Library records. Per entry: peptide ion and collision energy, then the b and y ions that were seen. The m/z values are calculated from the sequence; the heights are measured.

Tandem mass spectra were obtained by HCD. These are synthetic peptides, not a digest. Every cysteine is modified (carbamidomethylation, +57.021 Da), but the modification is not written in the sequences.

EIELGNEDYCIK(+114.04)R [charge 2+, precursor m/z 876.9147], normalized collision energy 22
175.119:23% <y1>
243.134:20% <b2>
372.177:58% <b3>
417.257:21% <y2>
485.261:13% <b4>
530.341:9% <y3>
542.282:6% <b5>
606.277:5% <y8++>
634.788:17% <y9++>
656.325:5% <b6>
690.372:21% <y4>
691.330:73% <y10++>
755.851:82% <y11++>
785.368:9% <b7>
812.393:7% <y12++>
853.435:25% <y5>
900.395:5% <b8>
968.462:33% <y6>
1063.458:4% <b9>
1097.504:25% <y7>
1211.547:29% <y8>
1268.569:100% <y9>
1336.573:7% <b11>
1381.653:25% <y10>
1510.695:15% <y11>
1578.710:9% <b12>

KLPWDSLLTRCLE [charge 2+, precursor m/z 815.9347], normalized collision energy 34
148.060:5% <y1>
242.186:17% <b2>
261.145:4% <y2>
339.239:2% <b3>
421.175:3% <y3>
577.276:10% <y4>
640.345:4% <b5>
646.819:1% <y10++>
678.324:24% <y5>
685.866:2% <b11++>
695.345:100% <y11++>
742.408:3% <b12++>
751.887:11% <y12++>
791.408:29% <y6>
904.492:11% <y7>
991.524:37% <y8>
1106.551:47% <y9>
1292.630:21% <y10>
1389.683:42% <y11>

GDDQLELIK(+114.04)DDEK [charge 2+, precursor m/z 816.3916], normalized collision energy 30
147.113:10% <y1>
173.056:8% <b2>
276.155:16% <y2>
288.083:21% <b3>
391.182:10% <y3>
416.141:26% <b4>
506.209:32% <y4>
529.225:17% <b5>
658.268:14% <b6>
672.854:2% <y10++>
748.347:82% <y5>
771.352:16% <b7>
787.881:4% <y12++>
861.431:69% <y6>
884.436:7% <b8>
974.515:78% <y7>
1103.558:100% <y8>
1216.642:44% <y9>

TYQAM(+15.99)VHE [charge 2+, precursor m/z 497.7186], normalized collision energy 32
148.060:3% <y1>
265.118:37% <b2>
266.115:5% <y4++>
285.119:100% <y2>
365.663:4% <y6++>
384.188:26% <y3>
393.177:7% <b3>
447.195:10% <y7++>
531.223:24% <y4>
602.260:96% <y5>
730.319:78% <y6>
893.382:9% <y7>

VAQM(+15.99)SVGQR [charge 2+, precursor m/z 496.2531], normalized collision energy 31
171.113:46% <b2>
175.119:23% <y1>
299.171:32% <b3>
303.178:11% <y2>
360.199:96% <y3>
411.200:73% <y7++>
446.207:14% <b4>
446.719:60% <y8++>
459.267:33% <y4>
546.299:88% <y5>
693.335:100% <y6>
821.393:63% <y7>
892.431:36% <y8>

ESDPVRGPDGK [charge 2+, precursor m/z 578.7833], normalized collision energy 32
147.113:6% <y1>
204.134:57% <y2>
217.082:3% <b2>
319.161:2% <y3>
332.109:4% <b3>
413.233:100% <y8++>
416.214:2% <y4>
470.746:12% <y9++>
473.235:9% <y5>
514.262:13% <y10++>
629.337:9% <y6>
684.331:5% <b6>
728.405:4% <y7>
741.353:3% <b7>
825.458:39% <y8>
940.485:10% <y9>
953.432:35% <b9>
1010.454:7% <b10>
1027.517:3% <y10>

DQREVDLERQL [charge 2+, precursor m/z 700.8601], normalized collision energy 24
416.262:2% <y3>
571.283:5% <b9++>
579.317:1% <y9++>
628.305:2% <b5>
635.313:4% <b10++>
643.347:100% <y10++>
658.388:14% <y5>
743.332:11% <b6>
985.458:2% <b8>

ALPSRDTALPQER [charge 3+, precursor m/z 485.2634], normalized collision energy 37
175.119:14% <y1>
185.128:7% <b2>
265.140:12% <y4++>
304.162:3% <y2>
357.201:5% <y6++>
432.220:7% <y3>
529.273:53% <y4>
543.289:2% <y9++>
586.805:5% <y10++>
635.331:100% <y11++>
642.357:4% <y5>
713.394:11% <y6>
741.389:15% <b7>
812.426:5% <b8>
814.442:5% <y7>
929.469:4% <y8>

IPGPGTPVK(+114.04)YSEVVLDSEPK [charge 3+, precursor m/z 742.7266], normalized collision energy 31
147.113:8% <y1>
211.144:13% <b2>
244.166:87% <y2>
268.166:5% <b3>
460.240:33% <y4>
481.277:7% <b9++>
523.287:28% <b6>
575.267:38% <y5>
606.325:19% <b11++>
688.351:78% <y6>
719.409:63% <b8>
754.386:11% <y12++>
787.420:100% <y7>
852.446:23% <y14++>
886.488:73% <y8>
961.547:24% <b9>
980.007:7% <y17++>
1008.518:11% <y18++>
1015.531:44% <y9>
1057.044:12% <y19++>
1102.563:88% <y10>
1124.610:8% <b10>
1265.626:50% <y11>

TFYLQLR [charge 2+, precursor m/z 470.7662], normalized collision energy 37
175.119:20% <y1>
249.123:17% <b2>
288.203:7% <y2>
412.187:1% <b3>
416.262:19% <y3>
529.346:42% <y4>
692.409:100% <y5>
839.477:7% <y6>

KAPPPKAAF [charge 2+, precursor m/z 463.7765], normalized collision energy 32
166.086:8% <y1>
200.139:11% <b2>
237.123:4% <y2>
297.192:3% <b3>
315.684:19% <y6++>
345.719:1% <b7++>
364.211:100% <y7++>
381.237:2% <b8++>
394.245:3% <b4>
436.255:1% <y4>
491.298:6% <b5>
533.308:21% <y5>
619.393:1% <b6>
630.361:65% <y6>
690.430:1% <b7>
727.414:69% <y7>
761.467:1% <b8>
798.451:11% <y8>

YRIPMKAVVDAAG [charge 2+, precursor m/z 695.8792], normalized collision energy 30
147.076:23% <y2>
218.114:12% <y3>
320.172:50% <b2>
333.140:12% <y4>
430.744:62% <b7++>
432.209:15% <y5>
433.256:76% <b3>
480.278:86% <b8++>
529.813:51% <b9++>
530.309:33% <b4>
531.277:9% <y6>
587.326:100% <b10++>
614.348:18% <y12++>
622.845:65% <b11++>
658.363:52% <b12++>
661.349:63% <b5>
789.444:58% <b6>
860.481:57% <b7>
959.549:64% <b8>
1058.618:36% <b9>
1173.645:17% <b10>